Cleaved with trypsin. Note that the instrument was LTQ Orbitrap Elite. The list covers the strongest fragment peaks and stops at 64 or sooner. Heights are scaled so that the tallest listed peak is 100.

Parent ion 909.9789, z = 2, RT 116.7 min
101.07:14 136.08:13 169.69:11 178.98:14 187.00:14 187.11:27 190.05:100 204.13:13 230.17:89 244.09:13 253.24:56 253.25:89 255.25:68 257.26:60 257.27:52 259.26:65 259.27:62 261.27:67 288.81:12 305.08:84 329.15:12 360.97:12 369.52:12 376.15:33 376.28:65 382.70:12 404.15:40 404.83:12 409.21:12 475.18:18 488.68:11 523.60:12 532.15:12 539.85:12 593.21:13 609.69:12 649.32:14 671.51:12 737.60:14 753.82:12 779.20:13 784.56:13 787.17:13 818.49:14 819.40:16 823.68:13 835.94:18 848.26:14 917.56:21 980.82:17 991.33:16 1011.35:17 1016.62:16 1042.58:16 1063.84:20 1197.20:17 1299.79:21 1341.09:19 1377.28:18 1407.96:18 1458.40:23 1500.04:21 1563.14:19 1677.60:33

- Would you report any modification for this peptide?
  Yes. Modification list: acetylation on the N-terminus, oxidation on M1 and a TMT 6/10/11-plex tag on K14.

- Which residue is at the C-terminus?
  K, lysine.

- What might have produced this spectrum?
  (ac)-M(ox)DVAEQAVVTNQVK(tmt)
Confidence: confident, 99%

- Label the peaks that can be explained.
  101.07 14 immonium Q
136.08 13 ?
169.69 11 ?
178.98 14 ?
187.00 14 ?
187.11 27 ?
190.05 100 b1
204.13 13 ?
230.17 89 whole tag
244.09 13 ?
253.24 56 ?
253.25 89 ?
255.25 68 ?
257.26 60 ?
257.27 52 ?
259.26 65 ?
259.27 62 ?
261.27 67 ?
288.81 12 ?
305.08 84 b2
329.15 12 int(AEQ)
360.97 12 ?
369.52 12 ?
376.15 33 a3
376.28 65 y1
382.70 12 ?
404.15 40 b3
404.83 12 ?
409.21 12 ?
475.18 18 b4
488.68 11 ?
523.60 12 ?
532.15 12 ?
539.85 12 ?
593.21 13 ?
609.69 12 ?
649.32 14 ?
671.51 12 ?
737.60 14 ?
753.82 12 ?
779.20 13 ?
784.56 13 ?
787.17 13 ?
818.49 14 y5
819.40 16 ?
823.68 13 ?
835.94 18 ?
848.26 14 ?
917.56 21 y6
980.82 17 ?
991.33 16 ?
1011.35 17 ?
1016.62 16 y7
1042.58 16 ?
1063.84 20 ?
1197.20 17 ?
1299.79 21 ?
1341.09 19 ?
1377.28 18 ?
1407.96 18 ?
1458.40 23 ?
1500.04 21 ?
1563.14 19 ?
1677.60 33 ?